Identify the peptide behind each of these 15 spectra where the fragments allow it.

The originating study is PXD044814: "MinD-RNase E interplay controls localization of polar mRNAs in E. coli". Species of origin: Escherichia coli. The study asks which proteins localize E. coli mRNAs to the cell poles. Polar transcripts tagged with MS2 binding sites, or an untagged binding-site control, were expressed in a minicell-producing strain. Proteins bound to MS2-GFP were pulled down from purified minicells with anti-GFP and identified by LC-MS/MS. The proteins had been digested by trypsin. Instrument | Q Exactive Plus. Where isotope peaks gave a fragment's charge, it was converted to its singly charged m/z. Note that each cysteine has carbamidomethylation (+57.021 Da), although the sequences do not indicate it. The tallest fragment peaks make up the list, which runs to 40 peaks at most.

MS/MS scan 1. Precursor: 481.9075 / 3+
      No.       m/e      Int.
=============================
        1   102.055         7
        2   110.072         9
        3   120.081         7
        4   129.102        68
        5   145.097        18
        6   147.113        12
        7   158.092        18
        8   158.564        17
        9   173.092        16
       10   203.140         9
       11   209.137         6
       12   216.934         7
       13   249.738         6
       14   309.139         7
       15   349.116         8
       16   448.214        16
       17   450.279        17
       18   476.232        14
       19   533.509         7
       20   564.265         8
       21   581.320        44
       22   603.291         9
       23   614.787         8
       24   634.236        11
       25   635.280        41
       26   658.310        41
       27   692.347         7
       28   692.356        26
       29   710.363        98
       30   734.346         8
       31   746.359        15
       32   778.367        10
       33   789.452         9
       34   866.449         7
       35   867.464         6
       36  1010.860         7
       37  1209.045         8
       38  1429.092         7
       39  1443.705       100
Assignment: unassigned
Observed mass: 1442.701 Da

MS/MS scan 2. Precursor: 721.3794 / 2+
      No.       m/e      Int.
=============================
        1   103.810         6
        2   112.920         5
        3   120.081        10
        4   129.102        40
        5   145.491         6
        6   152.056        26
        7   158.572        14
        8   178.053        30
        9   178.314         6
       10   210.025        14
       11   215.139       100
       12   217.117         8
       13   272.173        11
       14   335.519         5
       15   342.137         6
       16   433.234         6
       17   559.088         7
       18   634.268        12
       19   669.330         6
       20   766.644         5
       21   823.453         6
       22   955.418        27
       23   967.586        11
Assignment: unknown
Observed mass: 1440.744 Da

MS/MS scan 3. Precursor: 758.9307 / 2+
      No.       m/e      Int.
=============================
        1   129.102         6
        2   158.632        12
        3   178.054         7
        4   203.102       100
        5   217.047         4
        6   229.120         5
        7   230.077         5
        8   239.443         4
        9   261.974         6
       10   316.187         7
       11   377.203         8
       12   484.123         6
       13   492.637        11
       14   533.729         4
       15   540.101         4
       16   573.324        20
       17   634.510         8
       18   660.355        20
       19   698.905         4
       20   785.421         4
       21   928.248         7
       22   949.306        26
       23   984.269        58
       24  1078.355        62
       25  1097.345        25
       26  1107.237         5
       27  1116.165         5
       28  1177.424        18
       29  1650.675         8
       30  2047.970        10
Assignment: unassigned
Observed mass: 1515.847 Da

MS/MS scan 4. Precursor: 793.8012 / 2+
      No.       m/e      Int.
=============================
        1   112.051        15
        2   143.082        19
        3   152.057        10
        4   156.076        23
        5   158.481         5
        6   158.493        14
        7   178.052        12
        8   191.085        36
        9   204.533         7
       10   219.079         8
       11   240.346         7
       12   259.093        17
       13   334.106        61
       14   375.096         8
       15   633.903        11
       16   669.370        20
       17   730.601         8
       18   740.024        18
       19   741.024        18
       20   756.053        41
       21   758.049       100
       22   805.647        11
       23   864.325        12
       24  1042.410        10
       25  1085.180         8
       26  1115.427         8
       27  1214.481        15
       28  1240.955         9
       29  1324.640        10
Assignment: no peptide assigned
Observed mass: 1585.588 Da

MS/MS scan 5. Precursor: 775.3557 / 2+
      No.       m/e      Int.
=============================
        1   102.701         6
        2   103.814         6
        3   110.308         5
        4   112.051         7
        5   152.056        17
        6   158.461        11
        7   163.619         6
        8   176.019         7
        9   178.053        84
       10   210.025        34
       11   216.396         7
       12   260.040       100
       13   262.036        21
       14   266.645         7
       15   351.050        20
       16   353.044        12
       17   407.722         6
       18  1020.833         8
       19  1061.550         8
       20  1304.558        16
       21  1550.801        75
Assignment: unidentified
Observed mass: 1548.697 Da

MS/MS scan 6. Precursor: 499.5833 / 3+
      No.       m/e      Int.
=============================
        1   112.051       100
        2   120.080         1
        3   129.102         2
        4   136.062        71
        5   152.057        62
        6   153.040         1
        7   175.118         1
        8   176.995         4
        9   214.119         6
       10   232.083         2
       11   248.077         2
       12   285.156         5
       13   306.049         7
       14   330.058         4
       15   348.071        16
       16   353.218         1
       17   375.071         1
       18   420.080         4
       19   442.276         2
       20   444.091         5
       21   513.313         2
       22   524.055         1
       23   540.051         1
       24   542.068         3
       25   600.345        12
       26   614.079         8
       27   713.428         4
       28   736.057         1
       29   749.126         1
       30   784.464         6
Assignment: unassigned
Observed mass: 1495.728 Da

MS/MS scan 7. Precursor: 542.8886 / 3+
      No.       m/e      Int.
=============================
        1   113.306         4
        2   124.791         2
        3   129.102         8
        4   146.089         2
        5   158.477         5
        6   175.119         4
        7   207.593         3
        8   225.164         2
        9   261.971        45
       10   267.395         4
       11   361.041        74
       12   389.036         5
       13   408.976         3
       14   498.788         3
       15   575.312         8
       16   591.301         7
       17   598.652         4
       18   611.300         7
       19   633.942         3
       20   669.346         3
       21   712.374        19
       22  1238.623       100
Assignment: unknown
Observed mass: 1625.644 Da

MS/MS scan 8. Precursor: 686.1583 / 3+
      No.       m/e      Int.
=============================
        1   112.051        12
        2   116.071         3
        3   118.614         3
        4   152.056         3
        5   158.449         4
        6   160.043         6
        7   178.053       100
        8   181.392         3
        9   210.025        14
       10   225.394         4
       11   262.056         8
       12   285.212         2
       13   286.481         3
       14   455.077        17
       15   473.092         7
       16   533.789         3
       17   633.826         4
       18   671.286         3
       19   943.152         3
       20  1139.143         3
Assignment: unknown
Observed mass: 2055.453 Da

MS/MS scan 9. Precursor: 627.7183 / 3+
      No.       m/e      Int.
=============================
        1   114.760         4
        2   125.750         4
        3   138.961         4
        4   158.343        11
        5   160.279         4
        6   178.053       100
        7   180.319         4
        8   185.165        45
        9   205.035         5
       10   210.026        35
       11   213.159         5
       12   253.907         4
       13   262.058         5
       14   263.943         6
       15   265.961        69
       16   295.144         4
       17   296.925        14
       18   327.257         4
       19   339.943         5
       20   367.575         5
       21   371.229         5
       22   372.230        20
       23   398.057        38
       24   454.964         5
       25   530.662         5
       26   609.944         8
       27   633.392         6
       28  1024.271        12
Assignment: no peptide assigned
Observed mass: 1880.133 Da

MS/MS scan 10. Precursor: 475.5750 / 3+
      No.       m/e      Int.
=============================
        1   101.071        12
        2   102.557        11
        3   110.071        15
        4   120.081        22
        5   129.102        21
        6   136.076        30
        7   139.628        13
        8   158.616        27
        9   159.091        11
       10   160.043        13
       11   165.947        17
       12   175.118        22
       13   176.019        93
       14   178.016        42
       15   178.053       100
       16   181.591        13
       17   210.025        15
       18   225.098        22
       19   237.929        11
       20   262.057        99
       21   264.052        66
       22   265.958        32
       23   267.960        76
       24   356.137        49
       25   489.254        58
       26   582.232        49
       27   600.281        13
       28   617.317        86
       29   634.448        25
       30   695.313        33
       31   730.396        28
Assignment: SHMPEILQWQR (95%)
Elemental formula: C63H97N19O17S
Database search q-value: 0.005
Source protein: Endoribonuclease YicC (yicC, P23839)
Observed mass: 1423.703 Da
Order not shown by the fragments: S1-H2, P4-E5, W9-Q10
Annotated peaks:
101.071: Q immonium
110.071: H immonium
159.091: W immonium
175.118: y1
225.098: b2
356.137: b3
489.254: y3
582.232: b5
600.281: y4-NH3
617.317: y4
695.313: b6
730.396: y5

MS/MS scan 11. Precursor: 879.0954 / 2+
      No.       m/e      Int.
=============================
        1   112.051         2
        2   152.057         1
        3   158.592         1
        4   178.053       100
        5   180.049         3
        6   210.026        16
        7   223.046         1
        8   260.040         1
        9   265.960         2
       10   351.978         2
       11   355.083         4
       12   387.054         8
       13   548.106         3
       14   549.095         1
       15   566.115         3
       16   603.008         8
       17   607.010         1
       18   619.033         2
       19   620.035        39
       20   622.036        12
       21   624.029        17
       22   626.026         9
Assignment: not identified
Observed mass: 1756.176 Da

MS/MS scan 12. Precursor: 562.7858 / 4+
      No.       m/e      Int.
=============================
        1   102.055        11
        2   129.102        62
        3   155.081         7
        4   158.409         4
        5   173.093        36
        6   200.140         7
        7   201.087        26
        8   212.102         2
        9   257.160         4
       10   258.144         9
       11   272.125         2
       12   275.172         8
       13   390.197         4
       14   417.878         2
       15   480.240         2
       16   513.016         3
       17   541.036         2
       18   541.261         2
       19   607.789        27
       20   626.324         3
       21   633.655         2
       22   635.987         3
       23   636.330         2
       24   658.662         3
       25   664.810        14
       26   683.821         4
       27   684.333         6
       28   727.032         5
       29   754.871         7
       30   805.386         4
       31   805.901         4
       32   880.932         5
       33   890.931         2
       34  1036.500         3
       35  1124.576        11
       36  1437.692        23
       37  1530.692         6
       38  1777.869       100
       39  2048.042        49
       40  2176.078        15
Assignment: not identified
Observed mass: 2247.114 Da

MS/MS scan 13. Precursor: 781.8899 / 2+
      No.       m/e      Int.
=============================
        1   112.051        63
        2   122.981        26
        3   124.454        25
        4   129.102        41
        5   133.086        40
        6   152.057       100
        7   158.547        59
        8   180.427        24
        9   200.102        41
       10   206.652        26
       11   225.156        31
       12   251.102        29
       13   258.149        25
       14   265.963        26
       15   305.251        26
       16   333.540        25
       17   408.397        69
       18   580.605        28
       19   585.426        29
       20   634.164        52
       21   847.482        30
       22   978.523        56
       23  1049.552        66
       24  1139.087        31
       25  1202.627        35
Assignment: AQENAAWFTALANR (60%)
Observed mass: 1561.765 Da
Annotated peaks:
200.102: b2
978.523: y8
1049.552: y9

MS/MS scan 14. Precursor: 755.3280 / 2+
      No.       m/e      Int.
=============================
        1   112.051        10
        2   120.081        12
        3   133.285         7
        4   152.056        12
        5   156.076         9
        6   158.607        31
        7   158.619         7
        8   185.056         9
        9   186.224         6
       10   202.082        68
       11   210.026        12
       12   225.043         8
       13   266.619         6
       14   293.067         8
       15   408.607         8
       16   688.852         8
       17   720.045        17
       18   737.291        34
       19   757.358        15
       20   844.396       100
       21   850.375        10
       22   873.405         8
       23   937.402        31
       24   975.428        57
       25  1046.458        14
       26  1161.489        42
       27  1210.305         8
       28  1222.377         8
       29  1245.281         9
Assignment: SNFDAMSGQYYAR (95%)
Elemental formula: C65H92N18O22S
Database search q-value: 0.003
Source protein: Glutarate 2-hydroxylase (glaH, Q8X954)
Observed mass: 1508.641 Da
Order not shown by the fragments: S1-N2, G8-R13
Annotated peaks:
120.081: F immonium
185.056: b2-NH3
202.082: b2
757.358: y6
844.396: y7
975.428: y8
1046.458: y9
1161.489: y10

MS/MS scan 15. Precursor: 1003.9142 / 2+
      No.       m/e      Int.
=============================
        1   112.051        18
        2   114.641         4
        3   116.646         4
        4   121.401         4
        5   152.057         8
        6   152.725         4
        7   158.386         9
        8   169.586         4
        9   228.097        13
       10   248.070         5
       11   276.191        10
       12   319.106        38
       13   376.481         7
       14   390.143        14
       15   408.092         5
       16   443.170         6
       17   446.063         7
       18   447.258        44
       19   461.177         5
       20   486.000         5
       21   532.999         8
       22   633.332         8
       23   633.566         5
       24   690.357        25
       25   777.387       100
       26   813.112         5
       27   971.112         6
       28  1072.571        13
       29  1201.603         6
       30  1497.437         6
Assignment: no reliable match
Observed mass: 2005.814 Da